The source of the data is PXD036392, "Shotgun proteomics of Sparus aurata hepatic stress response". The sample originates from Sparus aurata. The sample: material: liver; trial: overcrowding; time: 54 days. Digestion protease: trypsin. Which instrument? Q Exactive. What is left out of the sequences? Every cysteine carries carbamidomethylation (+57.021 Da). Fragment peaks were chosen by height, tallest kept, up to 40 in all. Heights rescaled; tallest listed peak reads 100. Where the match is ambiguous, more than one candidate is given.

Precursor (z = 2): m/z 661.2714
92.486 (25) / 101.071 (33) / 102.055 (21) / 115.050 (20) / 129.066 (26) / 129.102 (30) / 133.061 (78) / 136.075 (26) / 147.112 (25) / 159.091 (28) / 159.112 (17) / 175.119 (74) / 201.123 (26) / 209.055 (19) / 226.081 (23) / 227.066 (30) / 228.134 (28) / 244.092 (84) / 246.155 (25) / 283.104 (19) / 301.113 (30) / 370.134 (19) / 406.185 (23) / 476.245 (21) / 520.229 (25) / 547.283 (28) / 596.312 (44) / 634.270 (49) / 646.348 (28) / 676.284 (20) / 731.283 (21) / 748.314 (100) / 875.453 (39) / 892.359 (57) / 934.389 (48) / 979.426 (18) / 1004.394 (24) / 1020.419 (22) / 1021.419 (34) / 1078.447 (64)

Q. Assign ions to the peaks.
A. {"y1 +R": 175.119, "y2 +A": 246.155, "y3 +C": 406.185, "y4 +N": 520.229, "y5 +N": 634.270, "y6 +N": 748.314, "y7 +W": 934.389, "y8 +S": 1021.419, "y9 +G": 1078.447, "b2 +DQ": 244.092, "b3 +G": 301.113, "y6-NH3": 731.283, "y8-NH3": 1004.394, "b2-H2O": 226.081, "b2-NH3": 227.066, "b3-H2O": 283.104, "b4-H2O": 370.134, "immonium Q": 101.071, "immonium W": 159.091}

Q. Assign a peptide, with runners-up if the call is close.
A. DQGSWNNNCAR
Chance of being right: 0.99
Next best: -
Probably mixed in: GGETTTQVASVDR [z=2] - b2 115.050, y4 476.245, y5 547.283, y6 646.348, y8 875.453